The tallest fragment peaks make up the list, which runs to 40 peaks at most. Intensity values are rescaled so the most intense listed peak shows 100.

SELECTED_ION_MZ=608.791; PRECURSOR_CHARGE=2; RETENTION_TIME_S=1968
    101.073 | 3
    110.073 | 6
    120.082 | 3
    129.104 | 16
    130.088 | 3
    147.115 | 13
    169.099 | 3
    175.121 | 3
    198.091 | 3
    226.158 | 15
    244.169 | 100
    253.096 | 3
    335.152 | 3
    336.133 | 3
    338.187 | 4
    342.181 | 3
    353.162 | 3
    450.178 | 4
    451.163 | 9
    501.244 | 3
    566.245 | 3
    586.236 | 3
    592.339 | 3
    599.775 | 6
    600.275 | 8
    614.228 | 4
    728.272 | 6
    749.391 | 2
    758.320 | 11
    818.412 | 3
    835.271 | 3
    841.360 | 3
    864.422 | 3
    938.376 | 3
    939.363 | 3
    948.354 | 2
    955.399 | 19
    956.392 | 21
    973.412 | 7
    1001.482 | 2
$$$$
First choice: QSHDYNLDPK (near certain)
Modifications: none; Calculated monoisotopic mass: 1215.5520 Da; Cleavages seen: 5 of 9; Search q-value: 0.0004; Precursor neutral mass: 1215.567 Da
Annotation: 101.073 -> a(1) | 110.073 -> H immonium | 129.104 -> y(1)-H2O | 130.088 -> y(1)-NH3 | 147.115 -> y(1) | 198.091 -> b(2)-H2O | 226.158 -> y(2)-H2O | 244.169 -> y(2) | 253.096 -> internal HD | 335.152 -> b(3)-H2O | 336.133 -> b(3)-NH3 | 353.162 -> b(3) | 450.178 -> b(4)-H2O | 451.163 -> b(4)-NH3 | 501.244 -> y(8)^2+ | 600.275 -> precursor-NH3^2+ | 614.228 -> b(5)-NH3 | 728.272 -> b(6)-NH3 | 749.391 -> y(6) | 841.360 -> b(7)-NH3 | 864.422 -> y(7) | 955.399 -> b(8)-H2O | 956.392 -> b(8)-NH3 | 973.412 -> b(8) | 1001.482 -> y(8)

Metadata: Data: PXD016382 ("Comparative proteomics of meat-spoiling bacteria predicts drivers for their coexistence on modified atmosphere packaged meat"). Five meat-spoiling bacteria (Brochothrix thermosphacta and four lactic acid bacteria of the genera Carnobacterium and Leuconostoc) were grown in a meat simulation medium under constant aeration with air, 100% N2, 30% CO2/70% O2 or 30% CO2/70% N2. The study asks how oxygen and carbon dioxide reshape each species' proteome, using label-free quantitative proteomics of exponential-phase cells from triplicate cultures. Conditions of this sample: material: bacterial cells; medium: meat simulation medium; time: exponential growth phase. Digestion protease: trypsin. Fragmentation was carried out by HCD, with Q Exactive HF-X as the instrument.